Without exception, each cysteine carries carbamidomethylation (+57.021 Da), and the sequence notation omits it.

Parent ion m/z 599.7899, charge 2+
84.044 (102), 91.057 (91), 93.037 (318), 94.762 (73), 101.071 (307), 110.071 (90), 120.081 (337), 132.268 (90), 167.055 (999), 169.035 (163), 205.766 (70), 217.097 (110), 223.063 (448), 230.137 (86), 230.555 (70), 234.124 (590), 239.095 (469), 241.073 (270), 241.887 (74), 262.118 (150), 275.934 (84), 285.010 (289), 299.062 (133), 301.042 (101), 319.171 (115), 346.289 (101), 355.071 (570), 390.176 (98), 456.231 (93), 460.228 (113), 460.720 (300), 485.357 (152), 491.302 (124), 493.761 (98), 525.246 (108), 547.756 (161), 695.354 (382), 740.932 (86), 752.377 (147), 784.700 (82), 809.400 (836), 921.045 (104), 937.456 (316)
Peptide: NFQGGPAAHGSR (very strong, 99%)
Mods: none; Chemical formula: C50H75N19O16; Calculated mass: 1197.5639 Da; Error: +1.1 ppm; Intensity explained: 42%; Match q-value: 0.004; Species: Helicobacter pylori; Observed mass: 1197.565 Da
Peaks accounted for: imm. Q-NH3 at 84.044; imm. Q at 101.071; imm. H at 110.071; imm. F at 120.081; a2 at 234.124; b2 at 262.118; y3 at 319.171; b3 at 390.176; y4 at 456.231; y10-H2O++ at 460.228; y10-NH3++ at 460.720; y7 at 695.354; y8 at 752.377; y9 at 809.400; y10 at 937.456

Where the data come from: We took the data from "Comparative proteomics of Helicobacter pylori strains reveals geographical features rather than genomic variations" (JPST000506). Conditions of this sample: organism: Helicobacter pylori. The digestion used trypsin.